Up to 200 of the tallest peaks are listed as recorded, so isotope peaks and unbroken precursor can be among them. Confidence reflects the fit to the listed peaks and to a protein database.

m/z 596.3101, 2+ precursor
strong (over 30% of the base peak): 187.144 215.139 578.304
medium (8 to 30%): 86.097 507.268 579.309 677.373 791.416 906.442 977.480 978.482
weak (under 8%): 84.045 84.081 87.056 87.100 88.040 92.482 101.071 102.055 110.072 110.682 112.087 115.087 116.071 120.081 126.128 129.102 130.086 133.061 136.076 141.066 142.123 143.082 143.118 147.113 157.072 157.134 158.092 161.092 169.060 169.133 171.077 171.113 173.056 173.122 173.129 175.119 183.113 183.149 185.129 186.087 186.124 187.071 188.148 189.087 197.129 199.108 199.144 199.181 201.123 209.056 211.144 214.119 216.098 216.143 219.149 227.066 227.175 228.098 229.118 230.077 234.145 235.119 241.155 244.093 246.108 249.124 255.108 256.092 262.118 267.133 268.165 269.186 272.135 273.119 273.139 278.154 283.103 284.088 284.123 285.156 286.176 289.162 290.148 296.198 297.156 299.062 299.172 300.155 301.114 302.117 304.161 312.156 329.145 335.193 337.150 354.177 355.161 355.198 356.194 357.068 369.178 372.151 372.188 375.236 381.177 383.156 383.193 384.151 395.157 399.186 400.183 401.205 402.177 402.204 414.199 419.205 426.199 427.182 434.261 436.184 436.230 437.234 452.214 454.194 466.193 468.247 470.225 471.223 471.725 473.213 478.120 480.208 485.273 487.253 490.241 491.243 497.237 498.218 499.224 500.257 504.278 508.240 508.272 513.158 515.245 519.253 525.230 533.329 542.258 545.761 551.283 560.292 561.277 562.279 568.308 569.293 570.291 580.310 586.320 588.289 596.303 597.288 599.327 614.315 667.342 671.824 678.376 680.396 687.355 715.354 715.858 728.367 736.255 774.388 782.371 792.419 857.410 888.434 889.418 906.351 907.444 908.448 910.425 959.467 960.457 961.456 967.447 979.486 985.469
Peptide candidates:
1. TLADNVAAFNR, 99%
Molecular formula: C51H82N16O17; Calculated monoisotopic mass: 1190.6044 Da; Mass error: +1.1 ppm; Bonds covered: 9 of 10; Protein match: (S)-2-hydroxy-acid oxidase (hao1, A0A8C4EIC0); Protein positions: 36-46; Protein's organism: Dicentrarchus labrax; Measured neutral mass: 1190.606 Da
Assigned peaks: a2 = 187.14 | y5 = 578.30 | b2 = 215.14 | y9 = 977.48 | imm L/I = 86.10 | y4 = 507.27 | y7 = 791.42 | y9 iso1 = 978.48 | y5 iso1 = 579.31 | y8 = 906.44 | y6 = 677.37 | y1 = 175.12 | a2 iso1 = 188.15 | y8 iso1 = 907.44 | y3 = 436.23 | y7 iso1 = 792.42 | int. ADN = 301.11 | imm F = 120.08 | int. VA-CO = 143.12 | b5-NH3 = 498.22 | imm N = 87.06 | y2 = 289.16 | b3 = 286.18 | y2-NH3 = 272.14 | y6 iso1 = 678.38 | y4 iso1 = 508.27 | int. DN = 230.08 | b2-H2O = 197.13 | y9-NH3 = 960.46 | int. ADNV = 400.18 | y9 iso2 = 979.49 | y3-NH3 = 419.21 | b7-H2O = 667.34 | y5-NH3 = 561.28 | int. LA-CO = 157.13 | b4 = 401.21 | b2 iso1 = 216.14 | int. LA = 185.13 | int. NV-CO = 186.12 | int. NV = 214.12 | b3-H2O = 268.17 | y7-NH3 = 774.39 | int. LADN = 414.20 | int. AD = 187.07 | y5 iso2 = 580.31 | b4-H2O = 383.19 | int. VA = 171.11 | y9-H2O = 959.47 | b6 = 614.32 | y1-NH3 = 158.09 | y4-NH3 = 490.24 | y3 iso1 = 437.23 | b5-H2O = 497.24 | int. LAD = 300.16 | y8-NH3 = 889.42 | y9-NH3 iso1 = 961.46 | imm R-NH3 = 112.09 | b5 = 515.25 | int. DNV = 329.15 | imm D = 88.04 | imm L/I iso1 = 87.10 | int. NVAA = 356.19 | b5-NH3 iso1 = 499.22 | int. AA = 143.08 | a6 = 586.32 | y5-NH3 iso1 = 562.28 | int. NVA = 285.16 | y2-NH3 iso1 = 273.14 | int. ADN iso1 = 302.12 | y8 iso2 = 908.45 | int. FN = 262.12 | int. AAF = 290.15 | int. AA-CO = 115.09 | y4-NH3 iso1 = 491.24 | b4 iso1 = 402.20 | y8-H2O = 888.43 | a5 = 487.25

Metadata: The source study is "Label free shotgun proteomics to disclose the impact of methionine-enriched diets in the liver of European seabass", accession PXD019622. Species sampled: Dicentrarchus labrax. The sample: material: liver; time: 85 days of feeding. Peptides were generated by digestion with trypsin. Instrument for these spectra: Q Exactive.